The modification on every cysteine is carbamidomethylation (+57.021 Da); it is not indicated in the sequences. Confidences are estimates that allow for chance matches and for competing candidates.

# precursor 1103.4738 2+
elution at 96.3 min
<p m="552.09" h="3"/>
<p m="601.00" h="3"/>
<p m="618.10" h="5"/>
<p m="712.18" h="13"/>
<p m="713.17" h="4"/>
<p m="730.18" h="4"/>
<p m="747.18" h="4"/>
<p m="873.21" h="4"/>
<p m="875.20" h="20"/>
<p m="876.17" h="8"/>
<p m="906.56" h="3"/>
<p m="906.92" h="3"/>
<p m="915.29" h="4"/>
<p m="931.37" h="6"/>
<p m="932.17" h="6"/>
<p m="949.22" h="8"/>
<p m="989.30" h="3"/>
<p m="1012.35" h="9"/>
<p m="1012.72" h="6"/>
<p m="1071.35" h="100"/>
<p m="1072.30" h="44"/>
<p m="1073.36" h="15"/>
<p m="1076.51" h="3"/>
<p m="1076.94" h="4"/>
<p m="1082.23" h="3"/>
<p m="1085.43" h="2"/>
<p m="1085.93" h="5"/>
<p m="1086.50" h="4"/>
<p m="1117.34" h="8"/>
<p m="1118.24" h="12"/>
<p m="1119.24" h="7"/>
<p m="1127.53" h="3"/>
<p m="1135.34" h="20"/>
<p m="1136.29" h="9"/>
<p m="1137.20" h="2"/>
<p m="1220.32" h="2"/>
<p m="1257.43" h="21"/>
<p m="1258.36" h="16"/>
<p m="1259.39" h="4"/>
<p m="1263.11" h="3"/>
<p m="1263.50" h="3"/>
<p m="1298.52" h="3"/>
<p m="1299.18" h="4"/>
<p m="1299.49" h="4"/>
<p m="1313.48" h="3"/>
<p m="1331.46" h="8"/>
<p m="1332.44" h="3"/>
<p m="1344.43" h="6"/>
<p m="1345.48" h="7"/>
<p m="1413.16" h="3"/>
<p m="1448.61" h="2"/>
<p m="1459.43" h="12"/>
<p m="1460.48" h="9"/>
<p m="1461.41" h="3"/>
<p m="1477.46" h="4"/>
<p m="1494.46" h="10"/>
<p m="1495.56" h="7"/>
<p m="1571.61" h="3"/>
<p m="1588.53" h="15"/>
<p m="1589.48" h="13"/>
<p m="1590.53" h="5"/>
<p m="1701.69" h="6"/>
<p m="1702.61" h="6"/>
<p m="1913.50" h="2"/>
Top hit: DNFQIEDSWPVYCEEFK (0.99)
Mods: only the fixed ones
Calculated mass: 2204.9361 Da
Mass error: -1.4 ppm
Share of listed intensity explained: 78%
Cleavages seen: 10 of 16
Precursor neutral mass: 2204.933 Da
Fragment ions:
y4	552.09
b5-NH3	601.00
b5	618.10
y5	712.18
y5 isotope	713.17
b6-NH3	730.18
b6	747.18
y6	875.20
y6 isotope	876.17
y14++	915.29
b8-H2O	931.37
b8	949.22
y8	1071.35
y8 isotope	1072.30
b9-H2O	1117.34
b9-NH3	1118.24
b9-NH3 isotope	1119.24
b9	1135.34
b9 isotope	1136.29
y9	1257.43
y9 isotope	1258.36
b11-H2O	1313.48
b11	1331.46
b11 isotope	1332.44
y10	1344.43
y11	1459.43
y11 isotope	1460.48
b12-NH3	1477.46
b12	1494.46
b12 isotope	1495.56
y12-NH3	1571.61
y12	1588.53
y12 isotope	1589.48
y13	1701.69
y13 isotope	1702.61

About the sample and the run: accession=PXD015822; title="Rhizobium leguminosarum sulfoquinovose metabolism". In terms of species, the sample is from Rhizobium cf. leguminosarum. Conditions of this sample: material: whole cell lysate; treatment: sulfoquinovose. The peptides come from proteins digested with trypsin. Spectra from LTQ Orbitrap Elite, fragmentation method CID. Fragment m/z values are accurate only to about 0.5.